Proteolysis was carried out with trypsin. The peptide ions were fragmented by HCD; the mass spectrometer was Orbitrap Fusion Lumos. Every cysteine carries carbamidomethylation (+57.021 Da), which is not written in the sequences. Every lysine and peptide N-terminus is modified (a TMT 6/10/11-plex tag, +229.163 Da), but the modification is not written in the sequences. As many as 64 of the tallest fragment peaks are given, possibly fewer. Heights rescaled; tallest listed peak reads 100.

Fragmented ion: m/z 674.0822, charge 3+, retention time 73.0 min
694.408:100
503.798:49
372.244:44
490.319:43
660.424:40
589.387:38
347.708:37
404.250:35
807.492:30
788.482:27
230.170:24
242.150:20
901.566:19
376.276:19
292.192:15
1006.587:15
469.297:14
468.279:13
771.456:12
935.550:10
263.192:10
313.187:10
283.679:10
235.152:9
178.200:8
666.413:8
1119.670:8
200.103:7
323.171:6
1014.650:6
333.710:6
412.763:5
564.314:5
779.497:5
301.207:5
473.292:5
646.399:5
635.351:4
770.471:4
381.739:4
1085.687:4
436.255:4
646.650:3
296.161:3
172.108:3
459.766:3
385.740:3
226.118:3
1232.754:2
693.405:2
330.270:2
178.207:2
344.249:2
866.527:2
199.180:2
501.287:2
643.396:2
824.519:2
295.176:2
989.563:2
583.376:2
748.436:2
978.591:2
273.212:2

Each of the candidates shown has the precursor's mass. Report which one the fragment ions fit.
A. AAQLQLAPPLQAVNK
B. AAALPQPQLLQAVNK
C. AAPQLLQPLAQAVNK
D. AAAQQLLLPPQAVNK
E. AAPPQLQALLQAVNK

E
Match counts for b and y ions: 10 for A, 12 for B, 9 for C, 8 for D and 17 for E.

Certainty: 99%
Explained peaks: 172.108 is int QA-CO | 200.103 is int QA | 226.118 is int PQ | 230.170 is tag ion | 242.150 is int QL | 273.212 is a1 | 301.207 is b1 | 313.187 is int LQA | 323.171 is int PPQ | 344.249 is a2 | 372.244 is b2 | 376.276 is y1 | 436.255 is int PPQL | 469.297 is b3 | 473.292 is y2-NH3 | 490.319 is y2 | 564.314 is int PPQLQ | 589.387 is y3 | 635.351 is int PPQLQA | 643.396 is y4-NH3 | 660.424 is y4 | 666.413 is a5 | 694.408 is b5 | 771.456 is y5-NH3 | 779.497 is a6 | 788.482 is y5 | 807.492 is b6 | 901.566 is y6 | 935.550 is b7 | 978.591 is a8 | 989.563 is b8-NH3 | 1006.587 is b8 | 1014.650 is y7 | 1085.687 is y8 | 1119.670 is b9 | 1232.754 is b10